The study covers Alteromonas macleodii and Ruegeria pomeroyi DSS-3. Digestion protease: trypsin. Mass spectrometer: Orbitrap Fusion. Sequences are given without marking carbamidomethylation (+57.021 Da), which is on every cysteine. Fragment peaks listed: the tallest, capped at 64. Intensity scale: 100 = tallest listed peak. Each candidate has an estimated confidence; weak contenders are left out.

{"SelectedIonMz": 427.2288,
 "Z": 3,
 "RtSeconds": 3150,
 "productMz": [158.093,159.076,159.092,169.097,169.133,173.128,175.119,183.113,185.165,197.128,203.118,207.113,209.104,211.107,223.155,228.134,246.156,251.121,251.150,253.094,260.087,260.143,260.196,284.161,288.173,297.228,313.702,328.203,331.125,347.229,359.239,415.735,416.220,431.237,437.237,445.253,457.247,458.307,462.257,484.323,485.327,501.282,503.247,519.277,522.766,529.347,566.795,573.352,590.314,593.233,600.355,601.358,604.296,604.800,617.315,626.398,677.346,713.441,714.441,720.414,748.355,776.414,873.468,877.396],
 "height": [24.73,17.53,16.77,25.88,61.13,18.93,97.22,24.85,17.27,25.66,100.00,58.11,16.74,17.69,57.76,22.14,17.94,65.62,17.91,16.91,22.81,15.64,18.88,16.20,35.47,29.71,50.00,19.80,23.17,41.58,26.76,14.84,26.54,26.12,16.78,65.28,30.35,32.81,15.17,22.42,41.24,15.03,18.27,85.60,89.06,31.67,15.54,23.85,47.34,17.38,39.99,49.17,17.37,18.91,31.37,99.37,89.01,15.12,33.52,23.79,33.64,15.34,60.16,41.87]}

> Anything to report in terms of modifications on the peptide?
No modification to report.

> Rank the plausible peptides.
FMKPVSAGDSIK
Confidence: 0.99
Other possibilities: nothing close

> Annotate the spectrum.
251.12 = a(2)+, 260.09 = GDS internal, 260.14 = y(5)++, 260.20 = y(2)+, 284.16 = PVS internal, 331.13 = SAGD internal, 347.23 = y(3)+, 437.24 = y(9)++, 462.26 = y(4)+, 501.28 = y(10)++, 519.28 = y(5)+, 590.31 = y(6)+, 677.35 = y(7)+, 776.41 = y(8)+, 873.47 = y(9)+
Likely co-fragmented peptide: LNPAVIAR/2 at m/z 427.27, with 175.12 = y(1)+, 228.13 = b(2)+, 246.16 = y(2)+, 359.24 = y(3)+, 458.31 = y(4)+, 529.35 = y(5)+, 626.40 = y(6)+